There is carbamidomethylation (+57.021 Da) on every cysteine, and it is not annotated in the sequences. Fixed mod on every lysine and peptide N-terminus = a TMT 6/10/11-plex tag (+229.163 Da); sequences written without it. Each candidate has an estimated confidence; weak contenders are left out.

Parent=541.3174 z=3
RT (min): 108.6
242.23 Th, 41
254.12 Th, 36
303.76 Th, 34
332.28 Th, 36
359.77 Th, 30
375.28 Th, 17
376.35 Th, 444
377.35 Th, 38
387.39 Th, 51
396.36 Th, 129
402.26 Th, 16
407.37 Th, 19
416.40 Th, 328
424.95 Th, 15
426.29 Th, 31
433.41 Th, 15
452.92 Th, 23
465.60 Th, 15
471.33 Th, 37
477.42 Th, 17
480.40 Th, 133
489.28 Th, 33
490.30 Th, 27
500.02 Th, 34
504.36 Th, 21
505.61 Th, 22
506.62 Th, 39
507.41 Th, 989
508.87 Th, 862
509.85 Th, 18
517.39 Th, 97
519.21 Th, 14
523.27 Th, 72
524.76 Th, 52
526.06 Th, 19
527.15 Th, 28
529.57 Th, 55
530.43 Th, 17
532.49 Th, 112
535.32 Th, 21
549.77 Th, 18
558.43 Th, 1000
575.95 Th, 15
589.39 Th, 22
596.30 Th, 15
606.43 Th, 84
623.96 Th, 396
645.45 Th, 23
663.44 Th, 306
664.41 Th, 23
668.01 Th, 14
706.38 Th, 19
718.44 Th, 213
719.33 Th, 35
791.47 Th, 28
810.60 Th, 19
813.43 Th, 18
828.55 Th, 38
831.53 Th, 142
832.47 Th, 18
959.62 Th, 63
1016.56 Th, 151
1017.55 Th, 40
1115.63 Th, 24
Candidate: PVYEIQGVMK, 0.99
Modified residues: only the fixed ones
Matched intensity: 86%
Bonds covered: 8 of 9
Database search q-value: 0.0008
From protein: Protein THEMIS (THEMIS, Q8N1K5)
Measured neutral mass: 1620.930 Da
Fragment assignments: 376.35 is y1 | 507.41 is y2 | 606.43 is y3 | 303.76 is y3(2+) | 663.44 is y4 | 332.28 is y4(2+) | 791.47 is y5 | 396.36 is y5(2+) | 452.92 is y6(2+) | 517.39 is y7(2+) | 426.29 is b2 | 718.44 is b4 | 831.53 is b5 | 416.40 is b5(2+) | 959.62 is b6 | 480.40 is b6(2+) | 1016.56 is b7 | 508.87 is b7(2+) | 1115.63 is b8 | 558.43 is b8(2+) | 623.96 is b9(2+) | 489.28 is y2-H2O | 645.45 is y4-H2O | 471.33 is b6-H2O(2+) | 500.02 is b7-H2O(2+) | 377.35 is y1+i | 664.41 is y4+i | 719.33 is b4+i | 832.47 is b5+i | 1017.55 is b7+i

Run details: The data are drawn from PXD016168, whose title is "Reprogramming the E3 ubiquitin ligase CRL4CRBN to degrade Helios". Biological source: Homo sapiens. Digested with trypsin. Tandem mass spectra were obtained on Orbitrap Fusion Lumos by means of CID fragmentation. The fragment scans are low resolution (about ±0.5 m/z).